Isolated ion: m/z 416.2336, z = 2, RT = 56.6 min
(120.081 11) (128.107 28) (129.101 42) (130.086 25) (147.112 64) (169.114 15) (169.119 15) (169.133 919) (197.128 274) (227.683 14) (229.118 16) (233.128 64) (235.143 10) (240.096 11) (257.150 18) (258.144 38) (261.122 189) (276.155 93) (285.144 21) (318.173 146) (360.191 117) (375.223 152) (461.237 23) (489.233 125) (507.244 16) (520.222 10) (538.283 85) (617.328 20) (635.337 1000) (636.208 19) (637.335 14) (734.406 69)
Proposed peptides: {"PVPYVEK": 0.99}
Error: -1.4 ppm
Explained intensity: 94%
Bonds covered: 6 of 6
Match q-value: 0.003
Neutral mass: 830.453 Da
Specificity: one end was not made by the enzyme
Order not shown by the fragments: none
Assignments:
(120.081 11)(?) (128.107 28)(?) (129.101 42)(y1-H2O) (130.086 25)(y1-NH3) (147.112 64)(y1) (169.114 15)(?) (169.119 15)(?) (169.133 919)(a2) (197.128 274)(b2) (227.683 14)(?) (229.118 16)(int VE) (233.128 64)(int PY-CO) (235.143 10)(?) (240.096 11)(?) (257.150 18)(?) (258.144 38)(y2-H2O) (261.122 189)(int PY) (276.155 93)(y2) (285.144 21)(?) (318.173 146)(y5++) (360.191 117)(int VPY) (375.223 152)(y3) (461.237 23)(?) (489.233 125)(int PYVE) (507.244 16)(?) (520.222 10)(?) (538.283 85)(y4) (617.328 20)(y5-H2O) (635.337 1000)(y5) (636.208 19)(?) (637.335 14)(?) (734.406 69)(y6)

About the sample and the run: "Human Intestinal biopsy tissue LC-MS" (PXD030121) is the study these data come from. This sample is of Homo sapiens origin. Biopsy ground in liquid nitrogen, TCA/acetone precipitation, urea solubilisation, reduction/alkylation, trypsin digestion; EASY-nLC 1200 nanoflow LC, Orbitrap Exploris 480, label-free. Recorded for this sample: material: colon biopsy tissue; clinical group: severe ulcerative colitis; treatment: none (no infliximab history). Protease: trypsin. Instrument: Orbitrap Exploris 480 (fragmentation by HCD).